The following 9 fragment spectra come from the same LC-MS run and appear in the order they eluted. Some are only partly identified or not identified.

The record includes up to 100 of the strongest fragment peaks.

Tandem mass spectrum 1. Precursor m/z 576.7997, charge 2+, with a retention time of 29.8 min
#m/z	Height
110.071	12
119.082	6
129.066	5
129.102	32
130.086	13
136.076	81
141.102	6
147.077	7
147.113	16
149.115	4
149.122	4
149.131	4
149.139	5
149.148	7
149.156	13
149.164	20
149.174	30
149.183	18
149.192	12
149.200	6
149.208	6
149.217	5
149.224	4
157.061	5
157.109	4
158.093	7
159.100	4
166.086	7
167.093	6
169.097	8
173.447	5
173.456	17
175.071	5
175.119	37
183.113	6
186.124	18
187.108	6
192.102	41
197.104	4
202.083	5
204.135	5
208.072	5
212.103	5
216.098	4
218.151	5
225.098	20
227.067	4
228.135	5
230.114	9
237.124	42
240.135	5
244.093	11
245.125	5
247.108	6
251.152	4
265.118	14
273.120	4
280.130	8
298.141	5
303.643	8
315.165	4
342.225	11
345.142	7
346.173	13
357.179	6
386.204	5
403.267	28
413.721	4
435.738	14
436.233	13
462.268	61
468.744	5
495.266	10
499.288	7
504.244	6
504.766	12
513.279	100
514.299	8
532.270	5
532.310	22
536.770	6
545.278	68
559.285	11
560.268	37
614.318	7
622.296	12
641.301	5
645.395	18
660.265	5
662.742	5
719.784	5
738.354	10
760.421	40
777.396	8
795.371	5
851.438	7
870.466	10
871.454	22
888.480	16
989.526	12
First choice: YTQDIEK[Carbamidomethyl]AK
Confidence: moderate, 75%
Observed mass: 1151.585 Da
Interpreted peaks: 147.113 [y1] | 218.151 [y2] | 403.267 [y3] | 532.310 [y4] | 645.395 [y5] | 760.421 [y6] | 888.480 [y7] | 989.526 [y8] | 495.266 [y8++] | 265.118 [b2] | 129.102 [y1-H2O] | 130.086 [y1-NH3] | 514.299 [y4-H2O] | 870.466 [y7-H2O] | 871.454 [y7-NH3] | 435.738 [y7-H2O++] | 436.233 [y7-NH3++] | 247.108 [b2-H2O] | 237.124 [a2] | 345.142 [internal TQD] | 357.179 [internal QDI] | 386.204 [internal EK[Carbamidomethyl]A] | 499.288 [internal IEK[Carbamidomethyl]A] | 136.076 [imm(Y)]

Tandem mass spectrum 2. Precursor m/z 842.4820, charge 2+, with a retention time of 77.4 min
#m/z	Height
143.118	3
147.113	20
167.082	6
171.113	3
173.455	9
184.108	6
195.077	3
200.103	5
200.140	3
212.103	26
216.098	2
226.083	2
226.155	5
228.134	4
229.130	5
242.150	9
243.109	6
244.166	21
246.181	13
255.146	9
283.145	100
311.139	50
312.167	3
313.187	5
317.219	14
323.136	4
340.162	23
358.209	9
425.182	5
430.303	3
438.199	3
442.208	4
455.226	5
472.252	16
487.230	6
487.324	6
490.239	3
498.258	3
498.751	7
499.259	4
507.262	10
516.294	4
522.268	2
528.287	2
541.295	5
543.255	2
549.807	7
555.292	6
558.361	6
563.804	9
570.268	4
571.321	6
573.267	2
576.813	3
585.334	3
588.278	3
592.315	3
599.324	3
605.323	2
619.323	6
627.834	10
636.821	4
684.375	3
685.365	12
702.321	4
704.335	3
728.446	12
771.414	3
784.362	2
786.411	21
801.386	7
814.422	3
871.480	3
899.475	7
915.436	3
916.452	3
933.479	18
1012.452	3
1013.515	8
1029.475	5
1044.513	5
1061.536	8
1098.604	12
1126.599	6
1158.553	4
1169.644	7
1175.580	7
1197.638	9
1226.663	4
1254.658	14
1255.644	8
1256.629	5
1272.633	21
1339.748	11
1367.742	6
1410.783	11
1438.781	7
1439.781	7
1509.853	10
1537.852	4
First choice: [Acetyl]-AKTNKWQNIAGLAVK
Confidence: moderate, 75%
Observed mass: 1682.949 Da
Interpreted peaks: 147.113 [y1] | 246.181 [y2] | 317.219 [y3] | 430.303 [y4] | 487.324 [y5] | 558.361 [y6] | 242.150 [b2] | 585.334 [b5] | 771.414 [b6] | 899.475 [b7] | 1013.515 [b8] | 507.262 [b8++] | 1126.599 [b9] | 563.804 [b9++] | 1197.638 [b10] | 599.324 [b10++] | 1254.658 [b11] | 627.834 [b11++] | 1367.742 [b12] | 684.375 [b12++] | 1438.781 [b13] | 1537.852 [b14] | 498.258 [b8-H2O++] | 498.751 [b8-NH3++] | 555.292 [b9-NH3++] | 619.323 [b11-NH3++] | 871.480 [a7] | 1098.604 [a9] | 1169.644 [a10] | 1226.663 [a11] | 1339.748 [a12] | 1410.783 [a13] | 1509.853 [a14] | 313.187 [internal AGLA] | 1439.781 [b13 isotope]

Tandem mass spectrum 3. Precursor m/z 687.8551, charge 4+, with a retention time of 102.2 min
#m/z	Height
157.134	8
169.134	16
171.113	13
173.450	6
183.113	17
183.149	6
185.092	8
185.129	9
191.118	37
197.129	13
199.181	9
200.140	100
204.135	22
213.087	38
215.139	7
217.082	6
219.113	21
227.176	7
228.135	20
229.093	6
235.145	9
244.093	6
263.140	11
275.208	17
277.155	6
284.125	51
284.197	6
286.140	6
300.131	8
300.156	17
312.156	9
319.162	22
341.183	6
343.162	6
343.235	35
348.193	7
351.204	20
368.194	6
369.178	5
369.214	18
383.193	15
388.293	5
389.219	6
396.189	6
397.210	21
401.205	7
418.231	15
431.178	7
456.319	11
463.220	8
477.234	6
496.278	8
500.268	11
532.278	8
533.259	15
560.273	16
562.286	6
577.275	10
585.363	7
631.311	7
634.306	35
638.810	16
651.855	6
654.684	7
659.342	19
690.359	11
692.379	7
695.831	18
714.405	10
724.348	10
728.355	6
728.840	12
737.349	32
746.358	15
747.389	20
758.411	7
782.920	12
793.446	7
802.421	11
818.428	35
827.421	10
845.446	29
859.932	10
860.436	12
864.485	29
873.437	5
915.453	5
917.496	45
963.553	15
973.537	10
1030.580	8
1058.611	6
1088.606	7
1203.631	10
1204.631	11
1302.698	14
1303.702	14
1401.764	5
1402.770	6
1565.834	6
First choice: NIPNGVAHIHSTFNNTIVAITDVDGK selected as M+1
Confidence: high, 90%
Modified residues: none
Observed mass: 2747.391 Da (M+1 peak)
Order taken from the database: N1-I2, P3-T16, G25-K26
Interpreted peaks: 204.135 [y2] | 319.162 [y3] | 418.231 [y4] | 533.259 [y5] | 634.306 [y6] | 747.389 [y7] | 818.428 [y8] | 917.496 [y9] | 1030.580 [y10] | 228.135 [b2] | 401.205 [y4-NH3] | 562.286 [b11-NH3++] | 200.140 [a2] | 284.197 [internal IVA] | 368.194 [internal PNGV] | 431.178 [internal TDVD]

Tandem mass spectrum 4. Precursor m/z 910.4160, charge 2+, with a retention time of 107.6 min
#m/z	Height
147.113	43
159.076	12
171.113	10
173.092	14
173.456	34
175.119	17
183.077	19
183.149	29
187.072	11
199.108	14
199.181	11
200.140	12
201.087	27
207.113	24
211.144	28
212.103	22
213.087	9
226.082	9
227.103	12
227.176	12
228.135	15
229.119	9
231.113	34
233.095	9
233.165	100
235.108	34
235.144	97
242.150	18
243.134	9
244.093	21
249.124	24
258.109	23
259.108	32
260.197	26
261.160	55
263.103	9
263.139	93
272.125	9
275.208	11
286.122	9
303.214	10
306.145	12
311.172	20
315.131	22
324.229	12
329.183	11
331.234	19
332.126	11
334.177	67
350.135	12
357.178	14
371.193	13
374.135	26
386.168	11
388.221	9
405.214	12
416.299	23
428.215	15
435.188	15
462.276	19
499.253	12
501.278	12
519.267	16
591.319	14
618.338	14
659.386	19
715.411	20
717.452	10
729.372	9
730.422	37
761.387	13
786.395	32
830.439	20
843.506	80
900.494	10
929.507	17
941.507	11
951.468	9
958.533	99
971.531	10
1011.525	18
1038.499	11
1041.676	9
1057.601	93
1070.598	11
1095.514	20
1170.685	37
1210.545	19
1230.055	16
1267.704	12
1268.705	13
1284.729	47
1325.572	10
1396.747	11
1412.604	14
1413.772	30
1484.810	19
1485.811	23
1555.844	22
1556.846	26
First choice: FLFSDN[Deamidated]GSSC[Carbamidomethyl]IEMALK
Confidence: very high, 99%
Modified residues: deamidation on N6 and carbamidomethylation on C10
Species: Fusobacterium nucleatum
Observed mass: 1818.817 Da
Order taken from the database: F1-L2, S9-I11
Interpreted peaks: 147.113 [y1] | 260.197 [y2] | 331.234 [y3] | 462.276 [y4] | 591.319 [y5] | 951.468 [y8] | 1038.499 [y9] | 1095.514 [y10] | 1210.545 [y11] | 1325.572 [y12] | 1412.604 [y13] | 261.160 [b2] | 233.165 [a2]

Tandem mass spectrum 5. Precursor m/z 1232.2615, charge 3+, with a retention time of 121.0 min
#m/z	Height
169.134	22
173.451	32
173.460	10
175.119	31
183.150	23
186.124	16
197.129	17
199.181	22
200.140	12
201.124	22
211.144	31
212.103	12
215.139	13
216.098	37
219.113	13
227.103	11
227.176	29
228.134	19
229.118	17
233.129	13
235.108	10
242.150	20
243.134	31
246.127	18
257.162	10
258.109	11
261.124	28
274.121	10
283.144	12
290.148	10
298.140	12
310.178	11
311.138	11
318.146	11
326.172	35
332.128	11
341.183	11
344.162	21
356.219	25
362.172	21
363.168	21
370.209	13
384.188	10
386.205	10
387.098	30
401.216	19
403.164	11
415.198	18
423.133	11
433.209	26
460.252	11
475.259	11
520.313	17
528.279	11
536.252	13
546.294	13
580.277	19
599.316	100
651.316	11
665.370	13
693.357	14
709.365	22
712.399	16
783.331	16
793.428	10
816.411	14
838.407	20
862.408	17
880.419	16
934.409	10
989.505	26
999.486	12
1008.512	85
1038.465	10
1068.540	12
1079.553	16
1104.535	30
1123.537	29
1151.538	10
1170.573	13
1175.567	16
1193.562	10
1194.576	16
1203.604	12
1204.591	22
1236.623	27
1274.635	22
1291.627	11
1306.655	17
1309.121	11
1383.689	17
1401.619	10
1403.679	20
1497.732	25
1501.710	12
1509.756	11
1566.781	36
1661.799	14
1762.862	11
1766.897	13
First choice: IPYTAFAGKEPMPVEVSDTYN[Deamidated]FLDGLEQRYDK
Confidence: low, 45%
Other possibilities: IPYTAFAGKEPMPVEVSDTYNFLDGLEQRYDK selected as M+1 - very low, 15%
Deamidation and a 13C precursor both add about 1 Da.
Observed mass: 3693.763 Da
Interpreted peaks (best match): 709.365 [y5] | 838.407 [y6] | 1008.512 [y8] | 1123.537 [y9] | 1236.623 [y10] | 1383.689 [y11] | 1661.799 [y13] | 1309.121 [y22++] | 1501.710 [y26++] | 211.144 [b2] | 475.259 [b4] | 546.294 [b5] | 693.357 [b6] | 1306.655 [b12] | 816.411 [b15++] | 528.279 [b5-H2O] | 183.150 [a2] | 665.370 [a6] | 257.162 [internal AGK] | 290.148 [internal AFA] | 326.172 [internal PVE] | 344.162 [internal PYT-H2O] | 362.172 [internal PYT] | 386.205 [internal AGKE] | 433.209 [internal PYTA] | 580.277 [internal PYTAF] | 651.316 [internal PYTAFA]

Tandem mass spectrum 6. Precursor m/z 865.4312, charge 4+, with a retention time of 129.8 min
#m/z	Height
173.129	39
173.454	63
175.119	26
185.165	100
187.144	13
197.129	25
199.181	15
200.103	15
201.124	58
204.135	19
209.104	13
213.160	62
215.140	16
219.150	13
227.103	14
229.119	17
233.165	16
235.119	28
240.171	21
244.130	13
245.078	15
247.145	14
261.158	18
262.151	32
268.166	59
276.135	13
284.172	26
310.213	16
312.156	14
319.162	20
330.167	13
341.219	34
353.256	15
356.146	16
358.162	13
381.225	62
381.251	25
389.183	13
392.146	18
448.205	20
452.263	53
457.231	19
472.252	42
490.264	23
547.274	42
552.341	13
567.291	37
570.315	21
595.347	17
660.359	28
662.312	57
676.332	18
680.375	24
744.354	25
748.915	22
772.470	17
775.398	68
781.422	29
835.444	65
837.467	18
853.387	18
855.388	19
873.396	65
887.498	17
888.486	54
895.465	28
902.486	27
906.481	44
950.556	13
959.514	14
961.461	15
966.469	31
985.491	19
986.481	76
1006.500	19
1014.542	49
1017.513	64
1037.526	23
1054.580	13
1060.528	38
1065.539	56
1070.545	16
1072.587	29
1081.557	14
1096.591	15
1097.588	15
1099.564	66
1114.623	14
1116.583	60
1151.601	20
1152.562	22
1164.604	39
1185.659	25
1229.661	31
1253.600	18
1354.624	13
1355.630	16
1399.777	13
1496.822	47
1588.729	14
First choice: VLN[Deamidated]DKFGIVEGLMTTIHAYTNDQNTLDAPHK selected as M+2
Confidence: low, 55%
Other possibilities: VLNDKFGIVEGLMTTIHAYTN[Deamidated]DQNTLDAPHK selected as M+2 - very low, 25%; VLNDKFGIVEGLMTTIHAYTNDQ[Deamidated]NTLDAPHK selected as M+2 - very low, 5%
Species: Fusobacterium nucleatum
Observed mass: 3457.696 Da (M+2 peak)
Interpreted peaks (best match): 284.172 [y2] | 381.225 [y3] | 452.263 [y4] | 567.291 [y5] | 680.375 [y6] | 781.422 [y7] | 895.465 [y8] | 213.160 [b2] | 775.398 [b7] | 888.486 [b8] | 1006.500 [y9-NH3] | 961.461 [y17-NH3++] | 1099.564 [b10-NH3] | 185.165 [a2] | 312.156 [internal TLD-H2O] | 330.167 [internal TLD]

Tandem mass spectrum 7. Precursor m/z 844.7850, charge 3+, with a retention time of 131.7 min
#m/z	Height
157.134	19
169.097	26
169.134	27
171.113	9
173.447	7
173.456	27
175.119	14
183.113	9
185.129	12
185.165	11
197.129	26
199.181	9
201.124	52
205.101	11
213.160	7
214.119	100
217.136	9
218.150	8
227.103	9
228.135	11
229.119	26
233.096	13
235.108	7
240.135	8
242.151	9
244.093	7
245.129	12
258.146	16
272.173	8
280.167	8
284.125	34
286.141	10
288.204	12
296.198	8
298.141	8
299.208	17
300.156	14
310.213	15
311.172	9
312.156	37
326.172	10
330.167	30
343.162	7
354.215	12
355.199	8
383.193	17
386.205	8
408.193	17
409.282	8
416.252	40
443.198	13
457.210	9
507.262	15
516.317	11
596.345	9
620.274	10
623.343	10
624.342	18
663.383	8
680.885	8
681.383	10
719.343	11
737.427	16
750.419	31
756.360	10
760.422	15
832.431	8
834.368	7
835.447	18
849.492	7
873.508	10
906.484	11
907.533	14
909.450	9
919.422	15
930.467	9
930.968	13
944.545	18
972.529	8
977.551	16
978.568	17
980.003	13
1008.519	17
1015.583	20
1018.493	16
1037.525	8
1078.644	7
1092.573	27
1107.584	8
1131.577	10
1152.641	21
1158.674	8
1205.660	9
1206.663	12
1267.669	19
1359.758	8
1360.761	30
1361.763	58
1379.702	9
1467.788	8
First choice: LADPDPFYVLPVLN[Deamidated]GAVSFLQQK
Confidence: high, 90%
Modified residues: deamidation on N14
Species: Fusobacterium nucleatum
Observed mass: 2531.333 Da
Order taken from the database: L1-A2, P4-F7, P11-V12, G15-A16, L20-K23
Interpreted peaks: 516.317 [y4] | 663.383 [y5] | 750.419 [y6] | 849.492 [y7] | 977.551 [y9] | 1092.573 [y10] | 1205.660 [y11] | 185.129 [b2] | 300.156 [b3] | 756.360 [b7] | 919.422 [b8] | 1018.493 [b9] | 1131.577 [b10] | 258.146 [y2-NH3] | 386.205 [y3-NH3] | 157.134 [a2] | 1206.663 [y11 isotope]

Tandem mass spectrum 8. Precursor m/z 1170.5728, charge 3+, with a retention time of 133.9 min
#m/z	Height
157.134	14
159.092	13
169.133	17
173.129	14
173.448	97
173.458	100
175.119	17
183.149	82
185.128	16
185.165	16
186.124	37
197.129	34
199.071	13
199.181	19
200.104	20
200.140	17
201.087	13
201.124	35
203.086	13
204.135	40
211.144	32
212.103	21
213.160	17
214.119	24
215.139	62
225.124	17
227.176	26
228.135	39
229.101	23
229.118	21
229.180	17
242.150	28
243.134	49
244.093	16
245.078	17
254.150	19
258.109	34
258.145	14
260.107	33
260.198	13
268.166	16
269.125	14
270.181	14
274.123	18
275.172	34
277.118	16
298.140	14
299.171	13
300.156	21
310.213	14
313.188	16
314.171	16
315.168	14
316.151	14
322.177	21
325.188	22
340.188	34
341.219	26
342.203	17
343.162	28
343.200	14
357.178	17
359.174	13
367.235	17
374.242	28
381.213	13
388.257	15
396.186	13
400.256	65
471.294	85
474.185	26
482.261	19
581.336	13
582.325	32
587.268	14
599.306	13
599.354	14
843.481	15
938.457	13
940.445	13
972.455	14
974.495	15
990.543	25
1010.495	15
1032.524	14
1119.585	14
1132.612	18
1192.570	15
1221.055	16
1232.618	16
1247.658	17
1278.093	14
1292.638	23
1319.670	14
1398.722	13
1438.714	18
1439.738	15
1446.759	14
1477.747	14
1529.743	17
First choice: ELPLPM[Oxidation]MNILN[Deamidated]GGAHADSAVDVQEFMIQPVGAK
Confidence: low, 60%
Other possibilities: ELPLPM[Oxidation]MN[Deamidated]ILNGGAHADSAVDVQEFMIQPVGAK - very low, 20%
Species: Fusobacterium nucleatum
Observed mass: 3508.697 Da
Interpreted peaks (best match): 275.172 [y3] | 374.242 [y4] | 471.294 [y5] | 599.354 [y6] | 843.481 [y8] | 990.543 [y9] | 1119.585 [y10] | 1247.658 [y11] | 243.134 [b2] | 340.188 [b3] | 200.140 [y2-H2O] | 201.124 [y2-NH3] | 258.145 [y3-NH3] | 582.325 [y6-NH3] | 225.124 [b2-H2O] | 322.177 [b3-H2O] | 215.139 [a2] | 228.135 [internal VGA] | 254.150 [internal PVG] | 314.171 [internal VDV] | 325.188 [internal QPV] | 341.219 [internal NIL] | 342.203 [internal ILN[Deamidated]] | 343.162 [internal DVQ] | 357.178 [internal VQE] | 359.174 [internal MNI]

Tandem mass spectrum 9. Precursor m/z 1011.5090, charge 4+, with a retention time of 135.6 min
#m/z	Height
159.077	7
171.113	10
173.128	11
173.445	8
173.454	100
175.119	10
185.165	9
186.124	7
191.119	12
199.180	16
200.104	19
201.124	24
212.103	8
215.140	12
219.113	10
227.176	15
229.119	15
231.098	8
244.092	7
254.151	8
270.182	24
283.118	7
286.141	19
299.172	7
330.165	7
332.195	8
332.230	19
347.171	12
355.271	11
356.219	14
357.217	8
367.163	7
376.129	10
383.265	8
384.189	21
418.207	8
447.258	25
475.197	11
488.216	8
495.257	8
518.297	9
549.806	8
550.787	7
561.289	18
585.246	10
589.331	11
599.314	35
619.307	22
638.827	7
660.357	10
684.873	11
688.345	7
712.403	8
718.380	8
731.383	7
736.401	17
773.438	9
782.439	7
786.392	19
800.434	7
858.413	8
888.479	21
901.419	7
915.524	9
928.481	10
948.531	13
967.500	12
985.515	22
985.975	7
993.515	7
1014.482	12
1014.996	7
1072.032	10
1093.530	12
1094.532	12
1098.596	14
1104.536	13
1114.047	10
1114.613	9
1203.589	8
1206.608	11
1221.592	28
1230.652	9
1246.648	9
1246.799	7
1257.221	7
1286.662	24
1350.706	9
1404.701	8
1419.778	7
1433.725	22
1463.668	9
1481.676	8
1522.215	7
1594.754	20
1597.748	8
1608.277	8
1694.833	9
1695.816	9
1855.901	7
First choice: DLEIQYVKDDETVHAVN[Deamidated]GISVDIAEGETLGLVGETGAGK
Confidence: moderate, 75%
Observed mass: 4042.007 Da
Interpreted peaks: 332.195 [y4] | 619.307 [y7] | 718.380 [y8] | 888.479 [y10] | 229.119 [b2] | 599.314 [b5] | 1855.901 [b16] | 985.975 [b17++] | 1014.482 [b18++] | 1221.592 [b22++] | 186.124 [y2-H2O] | 1597.748 [b30-H2O++] | 201.124 [a2] | 330.165 [a3]

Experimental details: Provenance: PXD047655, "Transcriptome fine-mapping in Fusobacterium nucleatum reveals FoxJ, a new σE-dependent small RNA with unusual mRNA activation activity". The sample was obtained from Fusobacterium nucleatum subsp. nucleatum ATCC 23726. The study maps transcript 5' and 3' ends in Fusobacterium nucleatum and characterises FoxJ, a sigma E-dependent small RNA. Proteomics compared cells overexpressing FoxJ from a plasmid with empty-plasmid controls, by analysis of an excised SDS gel band and by label-free total proteome analysis. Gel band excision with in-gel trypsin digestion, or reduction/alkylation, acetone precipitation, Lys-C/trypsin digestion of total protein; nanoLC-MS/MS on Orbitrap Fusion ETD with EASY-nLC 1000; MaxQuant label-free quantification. Recorded for this sample: strain: ATCC 23726; material: cells; genome: NZ_CP028109.1. Digestion protease: trypsin. These are HCD spectra acquired on Orbitrap Fusion.